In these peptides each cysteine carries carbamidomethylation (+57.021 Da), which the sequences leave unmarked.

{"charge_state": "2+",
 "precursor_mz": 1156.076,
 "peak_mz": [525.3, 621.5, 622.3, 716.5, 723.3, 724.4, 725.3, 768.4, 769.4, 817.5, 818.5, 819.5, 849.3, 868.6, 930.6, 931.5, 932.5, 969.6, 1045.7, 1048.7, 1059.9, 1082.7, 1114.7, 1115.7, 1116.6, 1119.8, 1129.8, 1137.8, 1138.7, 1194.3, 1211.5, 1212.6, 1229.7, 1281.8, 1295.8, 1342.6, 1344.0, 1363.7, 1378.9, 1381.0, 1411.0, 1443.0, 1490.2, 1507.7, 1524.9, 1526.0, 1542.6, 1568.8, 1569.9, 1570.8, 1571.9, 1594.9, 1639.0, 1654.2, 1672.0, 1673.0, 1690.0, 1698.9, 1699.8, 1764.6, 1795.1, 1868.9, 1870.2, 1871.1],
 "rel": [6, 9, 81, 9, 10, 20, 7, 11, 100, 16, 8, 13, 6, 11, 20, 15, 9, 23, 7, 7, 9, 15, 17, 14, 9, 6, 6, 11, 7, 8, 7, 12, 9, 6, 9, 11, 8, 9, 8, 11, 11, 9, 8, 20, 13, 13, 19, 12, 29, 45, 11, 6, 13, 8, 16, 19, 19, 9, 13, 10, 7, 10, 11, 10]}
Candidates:
- QTESNIDIDNVLTVFPPENR(+10) 90%
PTMs: a heavy SILAC label on R20 | Intensity explained: 41% | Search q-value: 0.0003 | Source protein: Global transcriptional regulator CodY (codY, A6QGF5) | Species: Staphylococcus aureus | Observed mass: 2310.137 Da
Peak assignments: 525.3 is y4, 622.3 is y5, 769.4 is y6, 868.6 is y7, 969.6 is y8, 1082.7 is y9, 1295.8 is y11, 1411.0 is y12, 1639.0 is y14, 1229.7 is b11, 1342.6 is b12, 1690.0 is b15, 1211.5 is b11-H2O, 1212.6 is b11-NH3, 1524.9 is b14-H2O, 1672.0 is b15-H2O, 1673.0 is b15-NH3

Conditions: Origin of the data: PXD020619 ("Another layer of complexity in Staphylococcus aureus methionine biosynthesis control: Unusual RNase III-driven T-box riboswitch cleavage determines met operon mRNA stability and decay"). Origin (species): Staphylococcus aureus subsp. aureus str. Newman. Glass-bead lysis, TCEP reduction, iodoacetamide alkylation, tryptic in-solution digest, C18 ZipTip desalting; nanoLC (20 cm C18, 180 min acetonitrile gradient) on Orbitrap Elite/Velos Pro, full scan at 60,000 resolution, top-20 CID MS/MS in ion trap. Experimental condition: strain: Newman; material: cells; medium: chemically defined medium without methionine; treatment: methionine addition after methionine deprivation; dose: 10 mM methionine. Protein digestion was performed with trypsin. Low-resolution MS/MS; allow 0.5 m/z on fragment masses.